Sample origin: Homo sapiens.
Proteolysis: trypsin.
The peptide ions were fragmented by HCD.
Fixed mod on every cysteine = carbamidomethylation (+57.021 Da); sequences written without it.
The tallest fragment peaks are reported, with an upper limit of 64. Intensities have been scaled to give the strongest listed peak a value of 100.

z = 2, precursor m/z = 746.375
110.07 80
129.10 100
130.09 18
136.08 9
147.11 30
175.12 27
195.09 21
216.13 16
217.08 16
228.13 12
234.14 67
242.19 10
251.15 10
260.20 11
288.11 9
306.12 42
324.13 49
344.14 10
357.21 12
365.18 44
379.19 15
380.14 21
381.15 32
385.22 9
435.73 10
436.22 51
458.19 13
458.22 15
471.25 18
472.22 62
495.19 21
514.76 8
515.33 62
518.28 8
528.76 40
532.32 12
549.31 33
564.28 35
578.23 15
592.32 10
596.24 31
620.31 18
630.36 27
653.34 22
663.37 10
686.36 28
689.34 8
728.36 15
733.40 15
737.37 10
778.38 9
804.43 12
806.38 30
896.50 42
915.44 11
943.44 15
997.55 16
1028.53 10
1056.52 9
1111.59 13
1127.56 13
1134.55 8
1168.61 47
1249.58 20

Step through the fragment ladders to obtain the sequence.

For the precursor at m/z 746.375 in charge state 2+, the neutral mass is 1490.735 Da.

y ions: C-terminus first, starting mass water plus a proton (19.018):
y1 147.11: +128.09 = K
y2 234.14: +87.03 = S
y3 365.18: +131.04 = M
y4 436.22: +71.04 = A
y5 549.31: +113.09 = L/I
y6 686.36: +137.05 = H
y8 896.50: +210.14 = a gap that fits L/I + P (order open)
y9 997.55: +101.05 = T
y10 1111.59: +114.04 = N
y11 1168.61: +57.02 = G
From: last y ion; to: whole peptide (MH+); difference: 323.13 = a gap that fits H + W (order open)

The b series goes from the N-terminus, and its starting value is a proton (1.007):
b(n) 324.13: +323.12 = a gap that fits H + W (order open)
b(n) 381.15: +57.02 = G
b(n) 495.19: +114.04 = N
b(n) 596.24: +101.05 = T
b(n) 806.38: +210.14 = a gap that fits L/I + P (order open)
b(n) 943.44: +137.06 = H
b(n) 1056.52: +113.08 = L/I
b(n) 1127.56: +71.04 = A
How far from the last b ion to MH+ minus water? 346.17 = a stretch that the mass alone does not identify

These singly charged ions give only part of the sequence: <323.12>GNT<210.14>HLAMSK. Leu and Ile weigh the same, so both are written L.

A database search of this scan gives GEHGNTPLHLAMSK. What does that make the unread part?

323.12 = GEH (calculated 323.123)
210.14 = PL (calculated 210.137)
Peptide mass: 1490.730 Da (calculated).

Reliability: 99%
Assignments: {"110.07": "Imm-H", "129.10": "y1-H2O", "130.09": "y1-NH3", "147.11": "y1", "195.09": "int HG", "216.13": "y2-H2O", "234.14": "y2", "251.15": "int LH", "306.12": "b3-H2O", "324.13": "b3", "365.18": "y3", "381.15": "b4", "436.22": "y4", "472.22": "b9²⁺", "495.19": "b5", "528.76": "b10²⁺", "532.32": "int PLHLA", "549.31": "y5", "564.28": "b11²⁺", "578.23": "b6-H2O", "596.24": "b6", "653.34": "y12²⁺", "663.37": "int PLHLAM", "686.36": "y6", "737.37": "precursor-H2O²⁺", "778.38": "a8", "806.38": "b8", "896.50": "y8", "915.44": "a9", "943.44": "b9", "997.55": "y9", "1028.53": "a10", "1056.52": "b10", "1111.59": "y10", "1127.56": "b11", "1168.61": "y11"}
Probably co-isolated: LKDGEETTVEEIK (2+, m/z 745.88): b2 242.19, y2 260.20, b3 357.21, y4 518.28, y10 1134.55, y11 1249.58